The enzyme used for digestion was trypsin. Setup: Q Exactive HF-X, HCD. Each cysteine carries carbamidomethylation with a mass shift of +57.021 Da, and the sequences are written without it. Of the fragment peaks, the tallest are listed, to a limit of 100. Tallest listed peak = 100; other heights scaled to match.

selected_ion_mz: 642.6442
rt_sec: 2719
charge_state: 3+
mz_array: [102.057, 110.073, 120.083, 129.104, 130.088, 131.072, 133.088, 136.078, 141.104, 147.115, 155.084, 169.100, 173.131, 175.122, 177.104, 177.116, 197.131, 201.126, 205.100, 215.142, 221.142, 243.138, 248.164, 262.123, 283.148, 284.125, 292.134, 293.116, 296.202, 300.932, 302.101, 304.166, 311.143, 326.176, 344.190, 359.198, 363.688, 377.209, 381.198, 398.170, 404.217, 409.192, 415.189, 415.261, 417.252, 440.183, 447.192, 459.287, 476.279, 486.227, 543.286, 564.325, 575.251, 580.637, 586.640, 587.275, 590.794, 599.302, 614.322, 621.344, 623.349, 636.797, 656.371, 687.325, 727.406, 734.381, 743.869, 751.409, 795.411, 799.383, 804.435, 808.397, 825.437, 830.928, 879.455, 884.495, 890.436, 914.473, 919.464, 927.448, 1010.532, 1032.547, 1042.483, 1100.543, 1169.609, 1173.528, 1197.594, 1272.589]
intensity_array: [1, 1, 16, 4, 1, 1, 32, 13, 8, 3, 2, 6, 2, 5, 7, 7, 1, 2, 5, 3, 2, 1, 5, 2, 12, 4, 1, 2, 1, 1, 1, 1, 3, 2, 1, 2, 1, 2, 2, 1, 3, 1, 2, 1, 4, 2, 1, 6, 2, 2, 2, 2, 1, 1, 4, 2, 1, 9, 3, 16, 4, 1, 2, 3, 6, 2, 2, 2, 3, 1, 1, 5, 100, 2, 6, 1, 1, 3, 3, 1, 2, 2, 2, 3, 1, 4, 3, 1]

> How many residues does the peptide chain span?
Residues: 16.

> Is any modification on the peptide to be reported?
Nope.

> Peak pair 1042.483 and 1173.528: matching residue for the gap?
For a gap of 131.045, the match is methionine (M), with residue mass 131.040.

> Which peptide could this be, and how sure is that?
  FYEITVMDGDKESTYK	98%

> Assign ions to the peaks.
102.057 is Imm-E | 120.083 is Imm-F | 129.104 is y(1)-H2O | 130.088 is y(1)-NH3 | 136.078 is Imm-Y | 147.115 is y(1) | 283.148 is a(2) | 311.143 is b(2) | 440.183 is b(3) | 587.275 is y(10)++ | 636.797 is y(11)++ | 687.325 is y(12)++ | 743.869 is y(13)++ | 799.383 is y(14)-H2O++ | 808.397 is y(14)++ | 927.448 is y(8) | 1042.483 is y(9) | 1173.528 is y(10) | 1272.589 is y(11)
Probable co-eluting peptide: IKADDLAPGEYQFVETK, 3+, precursor 642.01. Ions: 248.164 is y(2) | 377.209 is y(3) | 476.279 is y(4) | 543.286 is b(5) | 623.349 is y(5) | 656.371 is b(6) | 727.406 is b(7) | 751.409 is y(6) | 914.473 is y(7) | 1010.532 is b(10) | 1100.543 is y(9) | 1197.594 is y(10)